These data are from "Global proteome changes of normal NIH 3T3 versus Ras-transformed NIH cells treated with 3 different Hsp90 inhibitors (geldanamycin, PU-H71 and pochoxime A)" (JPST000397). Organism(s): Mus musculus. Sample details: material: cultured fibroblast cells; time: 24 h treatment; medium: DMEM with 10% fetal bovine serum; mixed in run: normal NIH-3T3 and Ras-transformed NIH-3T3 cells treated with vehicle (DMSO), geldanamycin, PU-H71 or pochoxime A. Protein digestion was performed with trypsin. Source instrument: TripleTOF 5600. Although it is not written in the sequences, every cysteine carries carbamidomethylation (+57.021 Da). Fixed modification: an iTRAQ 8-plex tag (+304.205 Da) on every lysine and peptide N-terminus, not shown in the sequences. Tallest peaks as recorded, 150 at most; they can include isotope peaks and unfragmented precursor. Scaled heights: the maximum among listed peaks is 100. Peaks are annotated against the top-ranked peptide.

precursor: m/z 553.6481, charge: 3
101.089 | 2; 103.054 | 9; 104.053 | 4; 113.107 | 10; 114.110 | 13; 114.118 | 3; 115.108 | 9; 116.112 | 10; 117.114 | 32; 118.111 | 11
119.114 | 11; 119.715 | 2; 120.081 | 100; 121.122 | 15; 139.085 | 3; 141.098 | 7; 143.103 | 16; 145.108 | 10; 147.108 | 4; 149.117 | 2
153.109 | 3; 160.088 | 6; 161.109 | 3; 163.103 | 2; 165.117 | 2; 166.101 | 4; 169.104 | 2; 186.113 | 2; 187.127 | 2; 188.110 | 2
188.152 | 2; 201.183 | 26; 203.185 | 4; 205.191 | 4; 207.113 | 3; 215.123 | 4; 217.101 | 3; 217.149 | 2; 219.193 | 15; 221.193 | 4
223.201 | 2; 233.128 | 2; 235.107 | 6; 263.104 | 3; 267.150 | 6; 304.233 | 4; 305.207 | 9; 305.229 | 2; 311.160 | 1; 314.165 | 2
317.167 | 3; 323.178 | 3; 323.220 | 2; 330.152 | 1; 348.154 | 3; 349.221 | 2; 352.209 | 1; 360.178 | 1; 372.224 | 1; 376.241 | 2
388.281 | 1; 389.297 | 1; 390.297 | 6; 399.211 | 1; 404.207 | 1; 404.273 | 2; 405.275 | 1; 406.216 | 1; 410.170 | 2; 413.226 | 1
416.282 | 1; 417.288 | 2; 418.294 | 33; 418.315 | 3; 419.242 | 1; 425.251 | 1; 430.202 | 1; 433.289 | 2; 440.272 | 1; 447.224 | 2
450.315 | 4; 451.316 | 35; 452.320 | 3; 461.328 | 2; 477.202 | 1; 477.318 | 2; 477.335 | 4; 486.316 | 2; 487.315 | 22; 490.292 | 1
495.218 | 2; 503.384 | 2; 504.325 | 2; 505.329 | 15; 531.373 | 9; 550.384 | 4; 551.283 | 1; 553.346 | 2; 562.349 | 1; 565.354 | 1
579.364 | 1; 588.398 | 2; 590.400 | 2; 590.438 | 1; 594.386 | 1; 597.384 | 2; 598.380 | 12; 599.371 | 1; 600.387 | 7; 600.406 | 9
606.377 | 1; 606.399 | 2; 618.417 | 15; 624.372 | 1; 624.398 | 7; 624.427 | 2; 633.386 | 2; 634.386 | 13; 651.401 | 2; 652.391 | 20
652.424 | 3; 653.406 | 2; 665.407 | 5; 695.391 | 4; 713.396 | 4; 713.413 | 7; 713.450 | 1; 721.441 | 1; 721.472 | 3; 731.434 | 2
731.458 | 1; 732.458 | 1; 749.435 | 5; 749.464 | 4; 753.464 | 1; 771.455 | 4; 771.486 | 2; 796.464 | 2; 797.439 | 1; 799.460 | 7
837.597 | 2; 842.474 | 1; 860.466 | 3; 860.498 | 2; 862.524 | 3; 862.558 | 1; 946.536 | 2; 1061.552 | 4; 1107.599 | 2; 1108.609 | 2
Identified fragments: 451.316 is y(1) +K | 598.380 is y(2) +F | 713.413 is y(3) +D | 860.498 is y(4) +F | 418.294 is b(1) +L | 505.329 is b(2) +S | 652.391 is b(3) +F | 799.460 is b(4) +F | 946.536 is b(5) +F | 1061.552 is b(6) +D | 695.391 is y(3)-H2O | 842.474 is y(4)-H2O | 487.315 is b(2)-H2O | 634.386 is b(3)-H2O | 390.297 is a(1) | 477.335 is a(2) | 624.398 is a(3) | 410.170 is int. FFD | 113.107 is reporter | 114.110 is reporter | 114.118 is reporter | 115.108 is reporter | 116.112 is reporter | 117.114 is reporter | 118.111 is reporter | 119.114 is reporter | 121.122 is reporter | 452.320 is y(1) 13C
Suggested sequence: LSFFFDFK (0.99)
Mods: only the fixed ones
Elemental formula: C69[13C]14H119N15[15N]2O18
Theoretical neutral mass: 1657.9329 Da
Precursor error: -6.3 ppm
Bonds covered: 7 of 7
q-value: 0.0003
Protein's organism: Mus musculus
Stretches of unproven order: none